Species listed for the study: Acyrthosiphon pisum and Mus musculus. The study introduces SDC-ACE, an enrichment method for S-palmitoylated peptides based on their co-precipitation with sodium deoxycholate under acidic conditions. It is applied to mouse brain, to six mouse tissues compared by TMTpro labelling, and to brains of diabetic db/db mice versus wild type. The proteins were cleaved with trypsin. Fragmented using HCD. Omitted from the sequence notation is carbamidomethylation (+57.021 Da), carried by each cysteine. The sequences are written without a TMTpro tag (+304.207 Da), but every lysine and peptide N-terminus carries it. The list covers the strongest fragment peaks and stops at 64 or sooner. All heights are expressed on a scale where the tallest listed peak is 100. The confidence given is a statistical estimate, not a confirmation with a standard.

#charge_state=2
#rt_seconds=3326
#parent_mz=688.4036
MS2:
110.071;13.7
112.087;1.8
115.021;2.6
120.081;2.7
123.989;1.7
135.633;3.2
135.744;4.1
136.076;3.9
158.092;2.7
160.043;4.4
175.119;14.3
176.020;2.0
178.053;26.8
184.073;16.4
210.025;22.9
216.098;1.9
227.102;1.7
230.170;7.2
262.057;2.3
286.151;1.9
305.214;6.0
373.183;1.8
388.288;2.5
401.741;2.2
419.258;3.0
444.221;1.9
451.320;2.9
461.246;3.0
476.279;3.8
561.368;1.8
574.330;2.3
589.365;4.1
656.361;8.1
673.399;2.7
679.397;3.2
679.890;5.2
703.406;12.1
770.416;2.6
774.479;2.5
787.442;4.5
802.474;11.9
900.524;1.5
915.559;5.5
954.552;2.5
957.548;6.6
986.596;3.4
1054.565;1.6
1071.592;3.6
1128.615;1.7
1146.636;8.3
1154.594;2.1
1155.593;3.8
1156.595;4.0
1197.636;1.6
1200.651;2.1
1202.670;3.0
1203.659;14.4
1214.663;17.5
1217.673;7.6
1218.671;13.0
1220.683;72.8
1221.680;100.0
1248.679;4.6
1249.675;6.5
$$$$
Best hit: NGINVIASQR, very high, 99%
PTMs: only the fixed ones; Calculated mass: 1374.7904 Da; Error: +1.6 ppm; Intensity explained: 21%; Backbone bonds with an ion: 8 of 9; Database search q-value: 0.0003; Precursor neutral mass: 1374.793 Da
Annotated peaks: y(1) = 175.119 | y(4) = 461.246 | y(5) = 574.330 | y(6) = 673.399 | y(7) = 787.442 | y(8) = 900.524 | y(9) = 957.548 | b(1) = 419.258 | b(2) = 476.279 | b(3) = 589.365 | b(4) = 703.406 | b(5) = 802.474 | b(6) = 915.559 | b(7) = 986.596 | y(1)-NH3 = 158.092 | y(2)-NH3 = 286.151 | y(3)-NH3 = 373.183 | y(4)-NH3 = 444.221 | y(7)-NH3 = 770.416 | a(3) = 561.368 | a(5) = 774.479 | prec-H2O++ = 679.397 | prec-NH3++ = 679.890 | imm(R-NH3) = 112.087 | intact tag = 305.214